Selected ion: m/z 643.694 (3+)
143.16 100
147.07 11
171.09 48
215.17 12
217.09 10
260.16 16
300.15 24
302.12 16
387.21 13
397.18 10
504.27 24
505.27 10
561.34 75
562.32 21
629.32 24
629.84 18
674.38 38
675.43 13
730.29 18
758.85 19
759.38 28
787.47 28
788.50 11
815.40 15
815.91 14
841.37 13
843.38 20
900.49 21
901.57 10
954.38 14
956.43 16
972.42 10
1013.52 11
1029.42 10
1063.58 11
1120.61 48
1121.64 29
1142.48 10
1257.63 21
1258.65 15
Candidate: GLEIGMAHGYLLLGPFLK [high]
Mods: none; Matched intensity: 78%; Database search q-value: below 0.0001; Observed mass: 1928.060 Da; Order not shown by the fragments: G1-L2, M6-A7, P15-F16
Explained peaks: 143.16 a2, 147.07 y1, 171.09 b2, 260.16 y2, 300.15 b3, 504.27 y4, 505.27 y4 M+1, 561.34 y5, 562.32 y5 M+1, 629.32 y11^2, 674.38 y6, 675.43 y6 M+1, 730.29 y13^2, 759.38 y14^2, 787.47 y7, 788.50 y7 M+1, 815.40 y15^2, 900.49 y8, 901.57 y8 M+1, 1029.42 b10, 1063.58 y9, 1120.61 y10, 1121.64 y10 M+1, 1142.48 b11, 1257.63 y11, 1258.65 y11 M+1

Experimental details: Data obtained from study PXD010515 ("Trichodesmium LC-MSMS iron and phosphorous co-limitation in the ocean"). Sample from Trichodesmium erythraeum IMS101. The sample: strain: IMS101. The proteins had been digested by trypsin. The peptides were measured on Orbitrap Fusion. Low-resolution MS/MS; allow 0.5 m/z on fragment masses.